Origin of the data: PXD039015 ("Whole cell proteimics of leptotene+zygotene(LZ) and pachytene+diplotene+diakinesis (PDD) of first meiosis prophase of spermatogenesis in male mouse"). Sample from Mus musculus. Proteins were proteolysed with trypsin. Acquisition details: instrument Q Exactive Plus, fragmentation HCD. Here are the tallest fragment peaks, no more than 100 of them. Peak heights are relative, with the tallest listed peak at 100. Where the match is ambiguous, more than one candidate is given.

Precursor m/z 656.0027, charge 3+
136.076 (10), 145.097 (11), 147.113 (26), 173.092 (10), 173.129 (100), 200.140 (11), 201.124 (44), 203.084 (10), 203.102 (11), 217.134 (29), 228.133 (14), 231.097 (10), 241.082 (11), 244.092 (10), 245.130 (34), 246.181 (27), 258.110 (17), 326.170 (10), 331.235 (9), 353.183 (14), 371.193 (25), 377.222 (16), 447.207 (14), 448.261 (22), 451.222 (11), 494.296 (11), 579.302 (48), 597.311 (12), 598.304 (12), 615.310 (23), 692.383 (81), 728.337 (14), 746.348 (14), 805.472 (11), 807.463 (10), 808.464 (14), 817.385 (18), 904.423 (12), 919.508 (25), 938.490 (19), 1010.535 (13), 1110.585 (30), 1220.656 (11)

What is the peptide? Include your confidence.
  QELPFMATENIIMAMVK	0.99

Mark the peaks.
145.097 int AT-CO, 147.113 y1, 173.092 int AT, 200.140 int NI-CO, 203.084 int MA, 203.102 int TE-CO, 217.134 int PF-CO, 228.133 int NI, 231.097 int TE, 241.082 b2-NH3, 244.092 int EN, 245.130 int PF, 246.181 y2, 258.110 b2, 353.183 b3-H2O, 371.193 b3, 377.222 y3, 447.207 int PFMA, 448.261 y4, 451.222 b4-NH3, 579.302 y5, 597.311 b5-H2O, 615.310 b5, 692.383 y6, 728.337 b6-H2O, 746.348 b6, 805.472 y7, 817.385 b7, 919.508 y8, 1220.656 y11

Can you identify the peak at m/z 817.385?
Peak m/z 817.385 -> b7: the first 7 residues (QELPFMA), charge 1+.

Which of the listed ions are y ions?
y1, y2, y3, y4, y5, y6, y7, y8 and y11.

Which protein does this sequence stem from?
Adenylosuccinate lyase (Adsl, P54822), residues 375 to 391.

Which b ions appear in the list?
b2, b3, b5, b6 and b7.